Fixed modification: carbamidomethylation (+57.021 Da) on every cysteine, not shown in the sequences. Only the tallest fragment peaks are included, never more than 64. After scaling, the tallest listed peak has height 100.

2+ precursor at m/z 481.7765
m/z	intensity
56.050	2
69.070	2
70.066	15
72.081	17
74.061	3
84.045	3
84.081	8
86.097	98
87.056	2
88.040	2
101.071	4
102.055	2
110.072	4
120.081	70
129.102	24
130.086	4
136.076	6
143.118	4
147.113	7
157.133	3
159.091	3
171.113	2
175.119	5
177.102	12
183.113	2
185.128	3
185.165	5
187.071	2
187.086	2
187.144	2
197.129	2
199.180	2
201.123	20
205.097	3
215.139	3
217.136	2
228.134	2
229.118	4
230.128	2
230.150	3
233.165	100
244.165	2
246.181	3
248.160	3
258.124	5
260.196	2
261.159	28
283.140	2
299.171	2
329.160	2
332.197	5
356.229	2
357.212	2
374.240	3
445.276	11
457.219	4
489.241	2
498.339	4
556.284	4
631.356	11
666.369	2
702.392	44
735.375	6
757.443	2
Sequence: FIAWAQVK
How sure: almost certain
Formula: C48H71N11O10
Monoisotopic mass: 961.5385 Da
Mass error: -0.1 ppm
Bonds covered: 6 of 7
Observed mass: 961.538 Da
Matched peaks: 72.081: imm V, 84.045: imm Q-17, 84.081: imm K-17, 86.097: imm L/I, 101.071: imm Q, 120.081: imm F, 129.102: y(1)-18, 130.086: y(1)-17, 147.113: y(1), 157.133: int(IA-28), 159.091: imm W, 185.128: int(IA), 228.134: int(QV), 230.128: int(AW-28), 233.165: a(2), 246.181: y(2), 258.124: int(AW), 261.159: b(2), 299.171: int(AQV), 329.160: int(AWA), 332.197: b(3), 356.229: y(3)-18, 357.212: y(3)-17, 374.240: y(3), 445.276: y(4), 457.219: int(AWAQ), 631.356: y(5), 702.392: y(6)

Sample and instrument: Taxonomy: Cryptococcus neoformans VNI. The sample: strain: clinical isolate 2807 (VNI); material: cytoplasmic protein extract of yeast cells; medium: minimal medium. The proteins had been digested by trypsin. Analysis was carried out on Q Exactive HF.